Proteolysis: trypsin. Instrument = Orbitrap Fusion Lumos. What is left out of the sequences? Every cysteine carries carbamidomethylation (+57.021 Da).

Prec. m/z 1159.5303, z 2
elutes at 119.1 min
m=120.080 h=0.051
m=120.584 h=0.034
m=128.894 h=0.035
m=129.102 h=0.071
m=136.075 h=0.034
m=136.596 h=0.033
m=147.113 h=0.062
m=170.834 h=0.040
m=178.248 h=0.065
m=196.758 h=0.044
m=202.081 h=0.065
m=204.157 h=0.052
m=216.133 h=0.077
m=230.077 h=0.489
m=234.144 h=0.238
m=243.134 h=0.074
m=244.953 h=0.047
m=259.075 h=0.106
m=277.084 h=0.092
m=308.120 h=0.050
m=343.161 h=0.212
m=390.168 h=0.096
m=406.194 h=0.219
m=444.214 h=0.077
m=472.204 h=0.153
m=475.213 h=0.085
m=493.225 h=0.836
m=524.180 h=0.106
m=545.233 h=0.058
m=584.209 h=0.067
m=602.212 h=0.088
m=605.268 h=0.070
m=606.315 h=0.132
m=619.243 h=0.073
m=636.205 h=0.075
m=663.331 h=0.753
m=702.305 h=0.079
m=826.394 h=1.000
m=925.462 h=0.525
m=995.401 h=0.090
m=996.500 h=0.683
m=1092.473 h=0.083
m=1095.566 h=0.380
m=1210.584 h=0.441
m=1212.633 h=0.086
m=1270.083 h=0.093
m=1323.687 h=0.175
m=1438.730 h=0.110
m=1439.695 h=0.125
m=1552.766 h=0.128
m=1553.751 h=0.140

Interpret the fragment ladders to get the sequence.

The precursor appears at m/z 1159.5303 with charge 2+; its neutral mass is 2317.046 Da.

Here is the y series, read from the C-terminus and starting from water plus a proton (19.018):
y1 147.113: +128.095 = K
y2 234.144: +87.031 = S
y4 406.194: +172.050 = a mass that would fit D + G
y5 493.225: +87.031 = S
y6 606.315: +113.090 = L/I
y7 663.331: +57.016 = G
y8 826.394: +163.063 = Y
y9 925.462: +99.068 = V
y10 996.500: +71.038 = A
y11 1095.566: +99.066 = V
y12 1210.584: +115.018 = D
y13 1323.687: +113.103 = L/I
y15 1552.766: +229.079 = a mass that would fit D + N
Beyond the last y ion, up to the whole peptide (MH+): 765.29 = residues not identified by this step

b series, N-terminal end first, starting from the mass of a proton (1.007):
b2 230.077: +229.070 = a mass that would fit D + N
b3 343.161: +113.084 = L/I
b4 472.204: +129.043 = E
b5 619.243: +147.039 = M(+15.99)

Across the two ladders, b 619.243 to the complement of y 1552.766: 147.05 = F

Together the steps give (229.070 Da)LEM(ox)F(229.079 Da)LDVAVYGLS(172.050 Da)SK, with each open stretch written as its mass. Mass does not tell L from I, so L stands for either.

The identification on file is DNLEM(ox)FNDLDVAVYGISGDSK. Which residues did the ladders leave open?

DN weighs 229.070, for the gap of 229.070.
ND weighs 229.070, for the gap of 229.079.
GD weighs 172.048, for the gap of 172.050.
Peptide mass: 2317.042 Da (calculated).

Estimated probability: 99%
Annotation:
826.39 y8
493.23 y5
663.33 y7
996.50 y10
925.46 y9
230.08 b2
1210.58 y12
1095.57 y11
234.14 y2
406.19 y4
343.16 b3
1323.69 y13
472.20 b4
606.32 y6
1552.77 y15
524.18 internal M(ox)FND
259.08 internal EM(ox)-H2O
390.17 internal LEM(ox)
277.08 internal EM(ox)
602.21 b5-NH3
475.21 y5-H2O
702.31 b6-CH4SO
216.13 y2-H2O
243.13 internal LE
619.24 b5
129.10 y1-H2O
202.08 a2
147.11 y1
120.08 immonium F
136.08 immonium Y